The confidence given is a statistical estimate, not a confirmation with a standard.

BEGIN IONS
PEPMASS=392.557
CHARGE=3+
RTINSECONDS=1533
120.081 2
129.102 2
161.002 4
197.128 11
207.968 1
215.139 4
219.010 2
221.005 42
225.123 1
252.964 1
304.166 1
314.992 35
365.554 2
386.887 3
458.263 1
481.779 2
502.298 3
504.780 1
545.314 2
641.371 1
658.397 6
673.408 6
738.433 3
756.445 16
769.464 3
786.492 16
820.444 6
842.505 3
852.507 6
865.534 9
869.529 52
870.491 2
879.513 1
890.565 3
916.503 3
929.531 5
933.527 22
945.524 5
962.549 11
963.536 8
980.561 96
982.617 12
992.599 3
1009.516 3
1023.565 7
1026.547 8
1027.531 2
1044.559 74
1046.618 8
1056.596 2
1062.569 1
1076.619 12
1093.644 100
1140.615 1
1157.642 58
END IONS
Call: ELM(ox)KRVRDL 99%
Chemical formula: C49H90N16O15S
Cleavages seen: 7 of 8
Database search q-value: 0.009
Ion assignments:
m/z 502.30: y4
m/z 658.40: y5 +R
m/z 786.49: y6 +K
m/z 933.53: y7 +M(ox)
m/z 1046.62: y8 +L
m/z 929.53: b7
m/z 1044.56: b8 +D
m/z 641.37: y5-NH3
m/z 769.46: y6-NH3
m/z 869.53: y7-CH4SO
m/z 916.50: y7-NH3
m/z 458.26: y7-H2O^2+
m/z 982.62: y8-CH4SO
m/z 225.12: b2-H2O
m/z 865.53: b7-CH4SO
m/z 980.56: b8-CH4SO
m/z 1026.55: b8-H2O
m/z 1027.53: b8-NH3
m/z 215.14: a2

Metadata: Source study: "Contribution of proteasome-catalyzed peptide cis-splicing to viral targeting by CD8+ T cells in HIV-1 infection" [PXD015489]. Sample organism: Homo sapiens. Experimental condition: strain: C8166; material: T cell line cells; treatment: uninfected; extract: HLA class I-bound peptides (W6/32 immunoprecipitation). Keep in mind that nobody digested this sample with a protease before measuring it. Spectrometer: Orbitrap Fusion Lumos.